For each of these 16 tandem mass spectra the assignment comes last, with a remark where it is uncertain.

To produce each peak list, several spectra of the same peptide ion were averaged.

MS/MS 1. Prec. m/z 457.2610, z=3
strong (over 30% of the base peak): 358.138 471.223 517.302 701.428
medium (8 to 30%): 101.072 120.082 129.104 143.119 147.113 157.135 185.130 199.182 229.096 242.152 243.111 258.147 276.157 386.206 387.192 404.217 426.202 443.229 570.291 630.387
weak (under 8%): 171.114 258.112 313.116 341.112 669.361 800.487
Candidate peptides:
#1 (cam)-ANDIVVALLQEK - 99%
Calculated mass: 1368.7613 Da; Cleavages seen: 10 of 11; Species: Escherichia coli
Peak assignments: 101.07 a1; 129.10 y1-18; 143.12 internal VA-28; 147.11 y1; 157.14 internal AL-28; 171.11 internal VA; 185.13 internal AL; 242.15 internal LQ; 243.11 b2; 258.11 internal QE; 258.15 y2-18; 276.16 y2; 341.11 b3-17; 358.14 b3; 386.21 y3-18; 387.19 y3-17; 404.22 y3; 443.23 a4; 471.22 b4; 517.30 y4; 570.29 b5; 630.39 y5; 669.36 b6; 701.43 y6; 800.49 y7

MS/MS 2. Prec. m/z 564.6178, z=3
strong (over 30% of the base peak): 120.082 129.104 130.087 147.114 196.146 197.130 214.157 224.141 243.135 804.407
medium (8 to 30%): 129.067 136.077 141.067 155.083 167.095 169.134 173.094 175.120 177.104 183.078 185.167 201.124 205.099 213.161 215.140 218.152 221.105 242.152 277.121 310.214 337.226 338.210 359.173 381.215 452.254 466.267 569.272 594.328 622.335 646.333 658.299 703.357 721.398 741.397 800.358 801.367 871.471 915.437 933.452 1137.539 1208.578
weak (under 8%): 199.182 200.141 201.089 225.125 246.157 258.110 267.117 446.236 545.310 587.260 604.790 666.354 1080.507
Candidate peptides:
#1 QLIEAGFETGH(cam)AYAK - 99%
Calculated mass: 1690.8315 Da; Cleavages seen: 12 of 14; Species: Escherichia coli
Peak assignments: 120.08 imm(F); 129.07 internal AG; 129.10 y1-18; 130.09 y1-17; 136.08 imm(Y); 147.11 y1; 173.09 internal EA-28; 177.10 internal GF-28; 183.08 internal EA-18; 200.14 y2-18; 201.09 internal EA; 201.12 y2-17; 205.10 internal GF; 214.16 a2; 215.14 internal IE-28; 218.15 y2; 224.14 b2-18; 225.13 b2-17; 242.15 b2; 243.14 internal IE; 258.11 internal EAG; 277.12 internal FE; 337.23 b3-18; 338.21 b3-17; 381.22 y3; 452.25 y4; 466.27 b4-18; 569.27 y10^2; 594.33 b6-18; 604.79 y11^2; 646.33 y5; 703.36 y6; 741.40 b7-18; 804.41 y7; 915.44 y8-18; 933.45 y8; 1080.51 y9; 1137.54 y10; 1208.58 y11

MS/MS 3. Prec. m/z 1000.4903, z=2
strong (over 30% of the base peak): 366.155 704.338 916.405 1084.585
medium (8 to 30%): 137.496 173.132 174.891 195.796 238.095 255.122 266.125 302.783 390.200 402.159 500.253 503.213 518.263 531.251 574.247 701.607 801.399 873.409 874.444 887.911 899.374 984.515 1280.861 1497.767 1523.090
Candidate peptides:
#1 (carb)-GHQHANLDPLGLWQQDK - 99%
Calculated mass: 1998.9660 Da; Cleavages seen: 9 of 16; Species: Escherichia coli
Peak assignments: 238.10 b2; 266.13 internal HQ; 366.16 b3; 390.20 y3; 500.25 y4-18; 503.21 b4; 518.26 y4; 574.25 b5; 704.34 y5; 874.44 y7; 899.37 b8-17; 916.41 b8; 1084.59 y9; 1497.77 y13

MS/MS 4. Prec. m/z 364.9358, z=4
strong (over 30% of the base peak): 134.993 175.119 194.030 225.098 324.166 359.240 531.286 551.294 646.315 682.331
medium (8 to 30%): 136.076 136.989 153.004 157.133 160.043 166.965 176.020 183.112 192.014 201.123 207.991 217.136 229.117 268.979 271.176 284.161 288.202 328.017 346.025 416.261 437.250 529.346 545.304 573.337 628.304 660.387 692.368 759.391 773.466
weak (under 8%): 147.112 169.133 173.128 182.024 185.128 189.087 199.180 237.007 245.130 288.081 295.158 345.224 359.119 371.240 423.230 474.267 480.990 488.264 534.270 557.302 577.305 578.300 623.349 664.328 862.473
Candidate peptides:
#1 SHVINM(ox)LDGDALR - 99%
Calculated mass: 1455.7140 Da; Cleavages seen: 11 of 12; Species: Escherichia coli
Peak assignments: 175.12 y1; 225.10 b2; 271.18 y2-17; 288.08 internal DGD; 288.20 y2; 324.17 b3; 359.12 internal DGDA; 359.24 y3; 437.25 b4; 474.27 y4; 531.29 y5; 534.27 b5-17; 551.29 b5; 628.30 y6-18; 646.32 y6; 759.39 y7

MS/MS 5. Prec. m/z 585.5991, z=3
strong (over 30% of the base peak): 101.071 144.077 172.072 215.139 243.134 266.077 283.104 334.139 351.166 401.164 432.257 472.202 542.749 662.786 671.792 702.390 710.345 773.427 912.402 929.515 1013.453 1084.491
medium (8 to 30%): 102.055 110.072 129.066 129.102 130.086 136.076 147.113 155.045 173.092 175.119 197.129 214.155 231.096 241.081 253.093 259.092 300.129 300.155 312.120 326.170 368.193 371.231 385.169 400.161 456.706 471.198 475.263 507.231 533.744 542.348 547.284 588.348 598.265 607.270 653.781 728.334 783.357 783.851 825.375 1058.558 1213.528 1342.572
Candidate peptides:
#1 (carb)-QQIEEATSDYDREK - 99%
Calculated mass: 1753.7755 Da; Cleavages seen: 12 of 13; Species: Escherichia coli
Peak assignments: 101.07 imm(Q); 102.06 imm(E); 129.10 y1-18; 130.09 y1-17; 136.08 imm(Y); 144.08 a1; 147.11 y1; 172.07 b1; 173.09 internal AT; 215.14 internal IE-28; 231.10 internal EE-28; 241.08 internal EE-18; 243.13 internal IE; 259.09 internal EE; 283.10 b2-17; 300.13 b2; 432.26 y3; 456.71 y7^2; 507.23 y8^2; 533.74 y9-18^2; 542.75 y9^2; 547.28 y4; 598.27 y10-18^2; 607.27 y10^2; 662.79 y11-18^2; 671.79 y11^2; 710.35 y5; 728.33 y12^2; 783.36 y13-18^2; 783.85 y13-17^2; 825.38 y6; 912.40 y7; 1013.45 y8; 1084.49 y9; 1213.53 y10; 1342.57 y11

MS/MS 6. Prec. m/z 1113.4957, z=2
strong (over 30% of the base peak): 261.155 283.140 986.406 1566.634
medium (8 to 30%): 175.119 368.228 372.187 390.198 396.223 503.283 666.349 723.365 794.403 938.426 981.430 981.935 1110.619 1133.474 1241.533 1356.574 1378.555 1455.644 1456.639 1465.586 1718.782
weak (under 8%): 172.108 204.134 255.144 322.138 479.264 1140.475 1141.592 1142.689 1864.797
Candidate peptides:
#1 SAYPGQITSNMFC(diox)AGYLEGGK - 80%
#2 SAYPGQITSNM(diox)FCAGYLEGGK - 10%
These differ only in where the modification sits.
Peak assignments under the best match: 204.13 y2; 261.16 y3; 283.14 internal PGQ; 322.14 b3; 372.19 y4-18; 390.20 y4; 396.22 internal PGQI; 503.28 y5; 666.35 y6; 723.37 y7; 794.40 y8

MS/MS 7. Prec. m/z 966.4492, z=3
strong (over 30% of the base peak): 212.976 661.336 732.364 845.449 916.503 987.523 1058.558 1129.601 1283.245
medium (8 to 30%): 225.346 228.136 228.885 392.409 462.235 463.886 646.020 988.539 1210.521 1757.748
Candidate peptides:
#1 (succ)-LAQMQQLSHQDDDSAAAAALAAQTGER - 90%
Calculated mass: 2896.3257 Da; Cleavages seen: 8 of 26; Species: Escherichia coli
Peak assignments: 462.24 y4; 661.34 y6; 732.36 y7; 845.45 y8; 916.50 y9; 987.52 y10; 988.54 y10 13C; 1058.56 y11; 1129.60 y12

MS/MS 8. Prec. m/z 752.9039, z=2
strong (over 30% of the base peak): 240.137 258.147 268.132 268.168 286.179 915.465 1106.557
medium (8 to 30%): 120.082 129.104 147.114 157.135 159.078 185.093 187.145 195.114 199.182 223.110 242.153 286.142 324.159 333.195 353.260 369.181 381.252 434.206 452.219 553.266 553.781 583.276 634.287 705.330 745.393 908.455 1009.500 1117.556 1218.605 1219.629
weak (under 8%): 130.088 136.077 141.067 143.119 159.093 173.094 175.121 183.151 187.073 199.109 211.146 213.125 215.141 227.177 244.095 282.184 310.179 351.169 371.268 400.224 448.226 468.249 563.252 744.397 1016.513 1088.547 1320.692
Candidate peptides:
#1 LATLPTYEE(cam)AIAR - 50%
#2 LATLPTYE(cam)EAIAR - 50%
These differ only in where the modification sits.
Species: Escherichia coli
Peak assignments under the best match: 136.08 imm(Y); 157.14 a2; 175.12 y1; 268.17 b3-18; 286.18 b3; 381.25 b4-18; 553.78 y9^2; 744.40 precursor-17^2; 745.39 y6; 908.46 y7; 1009.50 y8; 1088.55 y9-18; 1106.56 y9; 1219.63 y10; 1320.69 y11

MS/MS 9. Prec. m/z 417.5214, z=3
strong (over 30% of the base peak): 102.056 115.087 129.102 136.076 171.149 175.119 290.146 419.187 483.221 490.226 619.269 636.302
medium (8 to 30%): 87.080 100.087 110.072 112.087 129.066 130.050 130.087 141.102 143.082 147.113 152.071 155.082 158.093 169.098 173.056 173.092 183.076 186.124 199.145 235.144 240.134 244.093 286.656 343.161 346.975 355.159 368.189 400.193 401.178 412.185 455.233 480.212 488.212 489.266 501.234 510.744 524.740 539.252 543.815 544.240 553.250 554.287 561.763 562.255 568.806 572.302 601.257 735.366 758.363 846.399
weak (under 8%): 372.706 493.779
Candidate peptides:
#1 EK(diox)DGAVEAEDR - 99%
Calculated mass: 1249.5422 Da; Cleavages seen: 5 of 10; Species: Escherichia coli
Peak assignments: 102.06 a1; 112.09 imm(R-17); 158.09 y1-17; 175.12 y1; 244.09 internal DGA; 343.16 internal DGAV; 401.18 y3-18; 419.19 y3; 490.23 y4; 601.26 y5-18; 619.27 y5; 846.40 y8

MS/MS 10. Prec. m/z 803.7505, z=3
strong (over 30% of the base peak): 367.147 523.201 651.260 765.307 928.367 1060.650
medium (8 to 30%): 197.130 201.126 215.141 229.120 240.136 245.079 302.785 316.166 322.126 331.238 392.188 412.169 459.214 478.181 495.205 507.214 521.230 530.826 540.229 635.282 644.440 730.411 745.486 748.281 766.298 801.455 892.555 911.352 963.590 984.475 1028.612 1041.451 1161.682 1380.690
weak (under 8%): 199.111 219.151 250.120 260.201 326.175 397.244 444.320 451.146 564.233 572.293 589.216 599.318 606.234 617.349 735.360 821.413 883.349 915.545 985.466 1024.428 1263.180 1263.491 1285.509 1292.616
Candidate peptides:
#1 M(ox)PQQNYLDELTPAFTSLLAIK - 85%
Calculated mass: 2408.2297 Da; Cleavages seen: 9 of 20; Species: Escherichia coli
Peak assignments: 260.20 y2; 316.17 internal PAF; 331.24 y3; 392.19 internal YLD; 444.32 y4; 459.21 internal DELT; 521.23 internal YLDE; 530.83 y10^2; 644.44 y6; 745.49 y7; 892.56 y8; 963.59 y9; 1060.65 y10; 1161.68 y11

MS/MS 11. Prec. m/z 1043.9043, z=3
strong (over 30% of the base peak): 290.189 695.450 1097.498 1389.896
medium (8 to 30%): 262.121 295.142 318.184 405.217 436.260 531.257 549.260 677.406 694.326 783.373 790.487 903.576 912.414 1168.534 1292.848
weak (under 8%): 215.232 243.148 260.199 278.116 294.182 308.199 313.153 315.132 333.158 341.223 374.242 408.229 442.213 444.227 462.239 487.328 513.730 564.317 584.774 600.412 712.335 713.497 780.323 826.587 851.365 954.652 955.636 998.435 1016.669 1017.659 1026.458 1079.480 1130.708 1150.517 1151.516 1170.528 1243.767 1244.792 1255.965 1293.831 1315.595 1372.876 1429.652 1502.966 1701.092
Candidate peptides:
#1 (cam)-IFSGSYAENAAFNPTLPPLQGALILLNLK - 99%
Calculated mass: 3128.6910 Da; Cleavages seen: 21 of 28; Species: Escherichia coli
Peak assignments: 260.20 y2; 262.12 internal FN; 290.19 a2; 295.14 internal NPT-18; 308.20 internal LPP; 313.15 internal NPT; 315.13 internal AEN; 318.18 b2; 333.16 internal AFN; 341.22 internal LLN; 374.24 y3; 405.22 b3; 436.26 internal PPLQ; 444.23 b4-18; 462.24 b4; 487.33 y4; 531.26 b5-18; 564.32 internal PPLQGA; 600.41 y5; 694.33 b6-18; 695.45 y13^2; 712.34 b6; 713.50 y6; 783.37 b7; 826.59 y7; 912.41 b8; 954.65 y9; 1026.46 b9; 1079.48 b10-18; 1097.50 b10; 1150.52 b11-18; 1151.52 b11-17; 1168.53 b11; 1292.85 y12; 1293.83 y12 13C; 1315.60 b12; 1372.88 y13-17; 1389.90 y13; 1429.65 b13; 1502.97 y14; 1701.09 y16

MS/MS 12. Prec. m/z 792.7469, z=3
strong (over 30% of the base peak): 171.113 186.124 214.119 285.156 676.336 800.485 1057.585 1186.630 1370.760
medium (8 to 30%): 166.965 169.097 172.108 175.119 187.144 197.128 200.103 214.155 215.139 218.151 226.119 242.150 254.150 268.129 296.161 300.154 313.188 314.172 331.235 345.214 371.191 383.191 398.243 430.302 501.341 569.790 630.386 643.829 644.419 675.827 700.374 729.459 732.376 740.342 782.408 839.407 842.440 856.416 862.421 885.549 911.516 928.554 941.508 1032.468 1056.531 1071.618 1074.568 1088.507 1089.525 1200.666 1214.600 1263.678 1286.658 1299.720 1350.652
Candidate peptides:
#1 QALSDITAILPDGNKVMM(ox)SSLR - 45%
#2 QALSDITAILPDGNKVM(ox)MSSLR - 40%
These differ only in where the modification sits.
Species: Escherichia coli
Peak assignments under the best match: 172.11 a2; 175.12 y1; 200.10 b2; 296.16 b3-17; 313.19 b3; 383.19 b4-17; 569.79 y10^2; 643.83 y12-64^2; 675.83 y12^2; 676.34 y6-64; 700.37 y13-64^2; 732.38 y13^2; 740.34 y6; 782.41 b8-18; 839.41 y7; 1074.57 y10-64; 1286.66 y12-64; 1350.65 y12

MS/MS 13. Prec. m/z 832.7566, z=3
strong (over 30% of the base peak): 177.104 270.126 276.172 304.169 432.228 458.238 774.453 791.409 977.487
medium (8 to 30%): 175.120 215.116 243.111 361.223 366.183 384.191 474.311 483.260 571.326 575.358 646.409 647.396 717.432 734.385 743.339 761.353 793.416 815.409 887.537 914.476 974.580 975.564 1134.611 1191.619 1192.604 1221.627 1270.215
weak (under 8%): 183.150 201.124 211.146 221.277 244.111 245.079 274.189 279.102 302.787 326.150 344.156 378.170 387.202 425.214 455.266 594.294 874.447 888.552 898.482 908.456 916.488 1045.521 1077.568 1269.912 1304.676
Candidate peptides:
#1 (cam)-FVQPGTQVYDLGC(cam)SLGAATLSVR - 99%
Calculated mass: 2495.2479 Da; Cleavages seen: 16 of 22; Species: Escherichia coli
Peak assignments: 175.12 y1; 177.10 a1; 201.12 internal SL; 274.19 y2; 276.17 a2; 279.10 internal YD; 304.17 b2; 361.22 y3; 378.17 internal VYD; 384.19 internal QPGT; 432.23 b3; 474.31 y4; 483.26 internal PGTQV; 575.36 y5; 717.43 y7; 774.45 y8; 815.41 b7; 887.54 y9; 888.55 y9 13C; 914.48 b8; 974.58 y10; 1077.57 b9; 1134.61 y11; 1191.62 y12; 1192.60 y12 13C

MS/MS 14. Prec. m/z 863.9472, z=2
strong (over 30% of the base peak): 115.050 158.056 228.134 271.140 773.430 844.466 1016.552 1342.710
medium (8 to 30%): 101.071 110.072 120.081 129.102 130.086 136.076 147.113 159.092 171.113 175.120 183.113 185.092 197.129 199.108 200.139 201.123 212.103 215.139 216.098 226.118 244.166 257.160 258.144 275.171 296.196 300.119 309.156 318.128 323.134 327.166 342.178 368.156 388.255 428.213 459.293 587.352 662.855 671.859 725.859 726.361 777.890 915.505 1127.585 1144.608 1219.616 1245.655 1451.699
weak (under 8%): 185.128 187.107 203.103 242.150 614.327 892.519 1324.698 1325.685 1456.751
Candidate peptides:
#1 (carb)-NINPTQTAAWQALQK - 99%
Calculated mass: 1725.8798 Da; Cleavages seen: 14 of 14; Species: Escherichia coli
Peak assignments: 101.07 imm(Q); 129.10 y1-18; 130.09 y1-17; 147.11 y1; 158.06 b1; 159.09 imm(W); 171.11 internal PT-28; 185.13 internal AL; 199.11 internal PT; 200.14 internal IN-28; 212.10 internal NP; 228.13 internal IN; 242.15 internal LQ; 257.16 y2-18; 258.14 y2-17; 271.14 b2; 275.17 y2; 309.16 internal PTQ-18; 327.17 internal PTQ; 368.16 b3-17; 388.26 y3; 428.21 internal PTQT; 459.29 y4; 587.35 y5; 614.33 y11-18^2; 662.86 y12-18^2; 671.86 y12^2; 773.43 y6; 844.47 y7; 915.51 y8; 1016.55 y9; 1127.59 y10-17; 1144.61 y10; 1245.66 y11; 1324.70 y12-18; 1325.69 y12-17; 1342.71 y12; 1456.75 y13

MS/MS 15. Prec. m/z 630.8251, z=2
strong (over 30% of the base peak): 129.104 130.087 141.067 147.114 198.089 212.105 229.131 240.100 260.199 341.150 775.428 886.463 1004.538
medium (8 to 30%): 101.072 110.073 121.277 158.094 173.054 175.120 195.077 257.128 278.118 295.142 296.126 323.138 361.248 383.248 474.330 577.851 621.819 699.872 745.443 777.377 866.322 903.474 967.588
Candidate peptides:
#1 (cam)-QATQGDELTIK - 99%
Calculated mass: 1259.6357 Da; Cleavages seen: 7 of 10; Species: Escherichia coli
Peak assignments: 101.07 imm(Q); 129.10 y1-18; 130.09 y1-17; 147.11 y1; 158.09 a1; 173.05 internal GD; 229.13 a2; 240.10 b2-17; 257.13 b2; 260.20 y2; 341.15 b3-17; 361.25 y3; 474.33 y4; 621.82 precursor-18^2; 775.43 y7; 886.46 y8-17; 903.47 y8; 1004.54 y9

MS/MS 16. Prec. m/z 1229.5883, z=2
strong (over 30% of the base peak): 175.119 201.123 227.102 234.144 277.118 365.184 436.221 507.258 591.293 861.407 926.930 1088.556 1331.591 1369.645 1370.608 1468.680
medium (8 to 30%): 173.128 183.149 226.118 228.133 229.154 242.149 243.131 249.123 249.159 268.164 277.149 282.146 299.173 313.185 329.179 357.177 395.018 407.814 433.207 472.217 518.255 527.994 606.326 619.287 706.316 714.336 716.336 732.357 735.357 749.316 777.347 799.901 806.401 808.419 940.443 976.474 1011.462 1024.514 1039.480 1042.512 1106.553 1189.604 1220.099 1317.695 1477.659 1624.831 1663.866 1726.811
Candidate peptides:
#1 FEVGEGIEKVETDF(deam)AAEVAAMSK - 99%
Calculated mass: 2457.1621 Da; Cleavages seen: 12 of 22; Species: Escherichia coli
Peak assignments: 234.14 y2; 242.15 internal VAA; 243.13 internal IE; 249.12 a2; 277.12 b2; 357.18 internal GEGI; 365.18 y3; 433.21 b4; 436.22 y4; 507.26 y5; 606.33 y6; 714.34 b7-18; 732.36 b7; 735.36 y7; 806.40 y8; 861.41 b8; 926.93 b17^2; 940.44 y18-17^2; 976.47 b18^2; 1088.56 b10; 1370.61 y13; 1726.81 y16

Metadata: Source organism: Escherichia coli. The peptide ions were fragmented by HCD.